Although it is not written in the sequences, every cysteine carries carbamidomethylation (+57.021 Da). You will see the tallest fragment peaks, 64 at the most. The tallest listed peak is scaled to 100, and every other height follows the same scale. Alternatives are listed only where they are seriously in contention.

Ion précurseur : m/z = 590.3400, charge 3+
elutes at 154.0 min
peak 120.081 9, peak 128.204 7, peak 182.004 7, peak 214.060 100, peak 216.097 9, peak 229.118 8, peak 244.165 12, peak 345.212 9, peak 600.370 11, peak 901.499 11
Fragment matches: y2 +PK 244.165, y3 +T 345.212, y6 +AAL 600.370, y9 +DSV 901.499, b3 +SGA 216.097
Peptide: SGAVDIIVIDSVAALTPK (90%)
Modifications: none
Elemental formula: C79H137N19O26
Residues the ladder does not order: S1-A3, V4-I9, D10-V12, A13-L15, P17-K18

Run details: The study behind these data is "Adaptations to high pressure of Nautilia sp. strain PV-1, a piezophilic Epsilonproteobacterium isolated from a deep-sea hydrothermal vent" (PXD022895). The material is from Nautilia sp. PV-1. Sample details: strain: PV-1; material: cells; genome: NZ_CP026530. Proteins were cut into peptides with trypsin. Tandem mass spectra were obtained on Q Exactive HF.